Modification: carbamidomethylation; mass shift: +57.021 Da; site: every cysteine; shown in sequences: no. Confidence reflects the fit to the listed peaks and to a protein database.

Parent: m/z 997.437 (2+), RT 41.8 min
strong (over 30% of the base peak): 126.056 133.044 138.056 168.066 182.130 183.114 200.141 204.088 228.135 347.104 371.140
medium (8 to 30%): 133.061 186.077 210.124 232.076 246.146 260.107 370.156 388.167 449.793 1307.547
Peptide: QVCADIDECRNGACVLN
Estimated probability: 90%
Mods: only the fixed ones | Molecular formula: C77H128N26O30S3 | Calculated mass: 1992.8452 Da | Explained intensity: 50% | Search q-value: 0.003 | Species: Equus caballus | Termini: one end was not made by the enzyme | Order not shown by the fragments: Q1-V2, A4-I6, D7-V15
Ions assigned:
- imm C(cam), 133.044
- y1, 133.061
- a2, 200.141
- b2-H2O, 210.124
- b2, 228.135
- y2, 246.146
- internal CAD, 347.104
- b3-H2O, 370.156
- b3-NH3, 371.140
- b3, 388.167
- y11, 1307.547

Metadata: The sample was prepared from Equus caballus. Digest: trypsin. Spectra from Q Exactive.